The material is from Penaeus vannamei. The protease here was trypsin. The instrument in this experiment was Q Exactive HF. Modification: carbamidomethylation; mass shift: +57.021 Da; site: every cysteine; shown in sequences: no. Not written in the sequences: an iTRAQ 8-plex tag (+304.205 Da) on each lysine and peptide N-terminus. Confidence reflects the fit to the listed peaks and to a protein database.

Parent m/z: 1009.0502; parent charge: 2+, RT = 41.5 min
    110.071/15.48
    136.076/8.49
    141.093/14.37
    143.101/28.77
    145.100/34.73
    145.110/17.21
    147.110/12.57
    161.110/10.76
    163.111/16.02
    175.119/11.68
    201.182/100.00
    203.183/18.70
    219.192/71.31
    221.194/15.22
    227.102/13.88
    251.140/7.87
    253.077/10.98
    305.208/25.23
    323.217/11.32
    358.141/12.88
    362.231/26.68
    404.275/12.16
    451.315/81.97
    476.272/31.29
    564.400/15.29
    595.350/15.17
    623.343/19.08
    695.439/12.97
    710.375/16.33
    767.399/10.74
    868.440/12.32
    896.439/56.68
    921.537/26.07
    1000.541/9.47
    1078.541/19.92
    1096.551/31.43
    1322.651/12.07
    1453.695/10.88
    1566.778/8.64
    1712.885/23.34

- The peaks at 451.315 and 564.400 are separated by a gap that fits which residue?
  The gap equals 113.085 and corresponds to leucine or isoleucine (L/I), which has a residue mass of 113.084.

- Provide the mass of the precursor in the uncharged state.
  Neutral mass: 2016.086 Da; formula: (m/z − 1.00728) × 2.

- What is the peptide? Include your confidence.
  1) GNFSGEISPEMIK (0.99)

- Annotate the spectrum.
    227.102 internal-PE
  358.141 internal-PEM
  362.231 b1
  451.315 y1
  476.272 b2
  564.400 y2
  595.350 a3
  623.343 b3
  695.439 y3
  710.375 b4
  767.399 b5
  868.440 a6
  896.439 b6
  921.537 y5
  1000.541 precursor-NH3(2+)
  1078.541 b8-H2O
  1096.551 b8
  1322.651 b10
  1453.695 b11
  1566.778 b12

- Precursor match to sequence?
  The calculated m/z comes out at 1009.0478, for an error of +2.3 ppm.

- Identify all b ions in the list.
  b1, b2, b3, b4, b5, b6, b8, b10, b11 and b12.

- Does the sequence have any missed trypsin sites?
  No.